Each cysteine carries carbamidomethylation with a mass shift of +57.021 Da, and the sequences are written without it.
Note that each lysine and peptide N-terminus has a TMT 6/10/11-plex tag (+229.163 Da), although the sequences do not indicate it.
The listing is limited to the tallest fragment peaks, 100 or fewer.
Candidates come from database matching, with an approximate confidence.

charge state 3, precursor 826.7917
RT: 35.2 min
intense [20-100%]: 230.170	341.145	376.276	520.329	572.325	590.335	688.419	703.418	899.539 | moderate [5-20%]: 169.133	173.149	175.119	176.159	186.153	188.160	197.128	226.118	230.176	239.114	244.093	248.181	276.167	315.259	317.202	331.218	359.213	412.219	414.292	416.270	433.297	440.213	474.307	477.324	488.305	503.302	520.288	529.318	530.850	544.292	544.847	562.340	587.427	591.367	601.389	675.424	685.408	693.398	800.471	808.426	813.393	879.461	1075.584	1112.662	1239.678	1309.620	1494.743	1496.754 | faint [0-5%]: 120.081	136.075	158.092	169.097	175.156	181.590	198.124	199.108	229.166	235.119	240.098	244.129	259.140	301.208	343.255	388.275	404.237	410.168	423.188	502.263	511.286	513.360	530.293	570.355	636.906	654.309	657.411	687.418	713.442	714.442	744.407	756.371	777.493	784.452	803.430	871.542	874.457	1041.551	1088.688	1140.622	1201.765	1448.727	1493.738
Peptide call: SVSSIPVPQDVVDTHPASGK 99%
PTMs: only the fixed ones; Elemental formula: C103[13C]8H182N26[15N]2O35; Precursor error: +0.0 ppm; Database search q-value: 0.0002; Observed mass: 2477.353 Da; Order not shown by the fragments: P8-D10, D13-H15
Identified fragments: 376.276 -> y1; 433.297 -> y2; 520.329 -> y3; 591.367 -> y4; 688.419 -> y5; 1041.551 -> y8; 1140.622 -> y9; 317.202 -> b1; 416.270 -> b2; 503.302 -> b3; 590.335 -> b4; 703.418 -> b5; 800.471 -> b6; 899.539 -> b7; 1239.678 -> b10; 404.237 -> y6-H2O^2+; 572.325 -> b4-H2O; 685.408 -> b5-H2O; 388.275 -> a2; 562.340 -> a4; 675.424 -> a5; 871.542 -> a7; 341.145 -> int. PQD; 440.213 -> int. VPQD; 654.309 -> int. PQDVVD; 230.170 -> intact tag

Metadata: Organism of origin: Rattus norvegicus. Recorded for this sample: material: whole brain. Digestion protease: trypsin. The measurements used Orbitrap Fusion as the mass spectrometer and HCD for fragmentation.